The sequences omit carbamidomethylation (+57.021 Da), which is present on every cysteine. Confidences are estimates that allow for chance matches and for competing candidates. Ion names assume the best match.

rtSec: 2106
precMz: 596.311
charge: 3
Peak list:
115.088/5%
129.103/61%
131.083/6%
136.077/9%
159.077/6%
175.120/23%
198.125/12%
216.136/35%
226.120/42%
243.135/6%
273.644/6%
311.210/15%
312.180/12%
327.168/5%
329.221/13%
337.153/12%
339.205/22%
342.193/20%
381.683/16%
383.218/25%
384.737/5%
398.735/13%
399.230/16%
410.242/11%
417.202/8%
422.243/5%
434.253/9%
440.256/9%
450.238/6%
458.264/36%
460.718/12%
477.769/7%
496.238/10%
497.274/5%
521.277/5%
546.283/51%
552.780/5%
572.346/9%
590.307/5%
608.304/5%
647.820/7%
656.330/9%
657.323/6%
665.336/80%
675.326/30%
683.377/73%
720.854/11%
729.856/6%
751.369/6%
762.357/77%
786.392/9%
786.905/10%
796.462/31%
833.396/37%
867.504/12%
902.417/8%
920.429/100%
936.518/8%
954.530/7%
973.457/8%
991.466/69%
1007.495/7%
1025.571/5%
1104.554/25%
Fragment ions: 131.083 (AS-CO internal), 136.077 (Imm-Y), 159.077 (AS internal), 175.120 (y1), 198.125 (b2-H2O), 216.136 (b2), 226.120 (PQ internal), 243.135 (LE internal), 273.644 (y4++), 311.210 (b3-H2O), 312.180 (y2), 329.221 (b3), 339.205 (PQI internal), 342.193 (b6++), 381.683 (y6++), 383.218 (y3), 398.735 (b7++), 410.242 (PQIA internal), 417.202 (y7++), 434.253 (b8++), 440.256 (b4-H2O), 458.264 (b4), 460.718 (y8++), 477.769 (b9++), 496.238 (y9++), 497.274 (PQIAS internal), 546.283 (y4), 552.780 (y10++), 590.307 (prec-H2O+++), 656.330 (y12-H2O++), 665.336 (y12++), 675.326 (y5), 683.377 (b6), 720.854 (y13-H2O++), 729.856 (y13++), 762.357 (y6), 796.462 (b7), 833.396 (y7), 867.504 (b8), 902.417 (y8-H2O), 920.429 (y8), 936.518 (b9-H2O), 954.530 (b9), 973.457 (y9-H2O), 991.466 (y9), 1025.571 (b10), 1104.554 (y10)
Plausible peptides:
* SKLEPQIASASEYAHR (prob. 99%)
Formula: C77H123N23O26 | Monoisotopic mass: 1785.9010 Da | Source protein: Perilipin-3 (PLIN3, O60664) | Neutral mass: 1785.911 Da | Order taken from the database: S1-K2, P5-Q6

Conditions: Sampled organism(s): Homo sapiens. Fragmentation technique: HCD.